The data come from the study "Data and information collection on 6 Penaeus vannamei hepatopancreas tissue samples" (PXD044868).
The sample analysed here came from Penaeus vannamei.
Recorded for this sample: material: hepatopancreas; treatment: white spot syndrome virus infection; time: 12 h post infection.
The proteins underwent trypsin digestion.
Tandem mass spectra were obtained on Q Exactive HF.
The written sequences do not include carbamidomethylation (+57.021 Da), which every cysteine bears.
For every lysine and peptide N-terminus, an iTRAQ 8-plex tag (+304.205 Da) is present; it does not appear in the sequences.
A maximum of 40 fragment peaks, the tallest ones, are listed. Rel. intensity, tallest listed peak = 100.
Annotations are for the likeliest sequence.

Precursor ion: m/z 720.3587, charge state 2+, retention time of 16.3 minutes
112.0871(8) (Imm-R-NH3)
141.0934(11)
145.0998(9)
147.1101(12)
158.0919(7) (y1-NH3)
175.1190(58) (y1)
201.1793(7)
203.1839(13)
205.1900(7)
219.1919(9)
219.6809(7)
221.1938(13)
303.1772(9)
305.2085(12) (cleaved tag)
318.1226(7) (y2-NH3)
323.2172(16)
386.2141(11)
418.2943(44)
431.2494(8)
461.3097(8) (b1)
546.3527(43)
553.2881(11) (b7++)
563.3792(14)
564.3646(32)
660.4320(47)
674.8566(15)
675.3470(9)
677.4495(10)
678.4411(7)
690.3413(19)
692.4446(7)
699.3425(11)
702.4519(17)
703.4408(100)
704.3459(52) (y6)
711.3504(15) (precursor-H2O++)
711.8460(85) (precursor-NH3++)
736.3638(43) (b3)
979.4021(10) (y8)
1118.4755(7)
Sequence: RCDGLAQCR (confidence 95%)
Modifications: only the fixed ones; Chemical formula: C49[13C]7H98N21[15N]O18S2; Calculated mass: 1438.7076 Da; Matched intensity: 38%; Bonds covered: 4 of 8; Source protein: Putative basement membrane-specific heparan sulfate proteoglycan core protein isoform X13 (C7M84_008384, A0A423T9T3); Location: 137-145; Species: Penaeus vannamei